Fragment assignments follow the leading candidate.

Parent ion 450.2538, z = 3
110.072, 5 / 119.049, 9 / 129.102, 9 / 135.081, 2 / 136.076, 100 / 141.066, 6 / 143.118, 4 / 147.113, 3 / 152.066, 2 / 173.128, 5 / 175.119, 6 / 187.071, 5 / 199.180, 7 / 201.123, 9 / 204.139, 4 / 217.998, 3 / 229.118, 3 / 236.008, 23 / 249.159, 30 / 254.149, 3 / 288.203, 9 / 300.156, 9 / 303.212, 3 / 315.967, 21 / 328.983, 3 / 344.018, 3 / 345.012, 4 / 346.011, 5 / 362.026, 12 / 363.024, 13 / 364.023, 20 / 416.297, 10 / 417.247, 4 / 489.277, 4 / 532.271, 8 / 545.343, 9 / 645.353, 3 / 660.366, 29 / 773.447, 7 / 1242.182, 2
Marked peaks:
y(1)	147.11
y(2)	303.21
y(3)	416.30
y(4)	545.34
y(5)	660.37
y(6)	773.45
y(1)-H2O	129.10
a(2)	249.16
internal AD	187.07
internal DL-CO	201.12
internal DL	229.12
internal IAD	300.16
immonium Y	136.08
Ranking:
1. YIADLIDELRK - 0.99
Modified residues: none | Elemental formula: C61H101N15O19 | Theoretical neutral mass: 1347.7398 Da | Matched intensity: 54% | Cleavages seen: 6 of 10 | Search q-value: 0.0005 | Organism: Priestia megaterium

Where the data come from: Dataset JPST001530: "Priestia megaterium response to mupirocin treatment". The sample derives from Priestia megaterium NBRC 15308 = ATCC 14581. Sample conditions: strain: NBRC 15308 (ATCC 14581). Protease for the digest: trypsin. Measurements were performed with Q Exactive as the instrument.